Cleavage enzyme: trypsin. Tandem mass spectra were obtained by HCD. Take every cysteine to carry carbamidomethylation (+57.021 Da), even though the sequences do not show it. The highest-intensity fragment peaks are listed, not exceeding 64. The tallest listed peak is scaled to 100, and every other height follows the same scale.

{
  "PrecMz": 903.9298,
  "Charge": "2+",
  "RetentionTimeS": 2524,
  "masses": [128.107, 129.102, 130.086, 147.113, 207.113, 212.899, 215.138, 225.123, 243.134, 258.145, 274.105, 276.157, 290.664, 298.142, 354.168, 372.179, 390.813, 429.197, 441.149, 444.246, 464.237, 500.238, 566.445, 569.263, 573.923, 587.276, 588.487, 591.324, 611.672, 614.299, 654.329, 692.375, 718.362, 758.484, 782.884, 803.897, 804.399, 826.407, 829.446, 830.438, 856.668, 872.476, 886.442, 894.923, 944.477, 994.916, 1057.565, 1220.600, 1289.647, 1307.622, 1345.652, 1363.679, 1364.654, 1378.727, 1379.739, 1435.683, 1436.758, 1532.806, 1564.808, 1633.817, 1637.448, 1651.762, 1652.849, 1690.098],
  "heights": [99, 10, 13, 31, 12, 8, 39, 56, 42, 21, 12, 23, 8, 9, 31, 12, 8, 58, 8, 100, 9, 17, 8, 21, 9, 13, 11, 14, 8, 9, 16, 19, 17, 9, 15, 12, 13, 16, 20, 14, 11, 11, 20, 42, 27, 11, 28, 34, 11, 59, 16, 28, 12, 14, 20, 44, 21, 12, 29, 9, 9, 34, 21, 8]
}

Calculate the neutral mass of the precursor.
Subtract 1.00728 from the m/z and multiply the result by 2: 1805.845 Da.

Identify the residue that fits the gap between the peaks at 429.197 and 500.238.
The distance between the peaks is 71.041, which fits the residue mass of alanine (A), 71.037.

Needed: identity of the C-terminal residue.
It is lysine (K).

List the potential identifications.
[+42.0106]-LSEGASYLDHTFPAEK - confident

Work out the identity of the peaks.
a1 128.107, y1-H2O 129.102, y1-NH3 130.086, y1 147.113, a2 215.138, b2-H2O 225.123, b2 243.134, y2-H2O 258.145, int SEG 274.105, y2 276.157, int PAE 298.142, b3-H2O 354.168, b3 372.179, b4 429.197, y4 444.246, b5 500.238, b6-H2O 569.263, b6 587.276, y5 591.324, y11²⁺ 654.329, parent-H2O²⁺ 894.923, y10 1220.600, y11 1307.622, y13 1435.683, y15 1651.762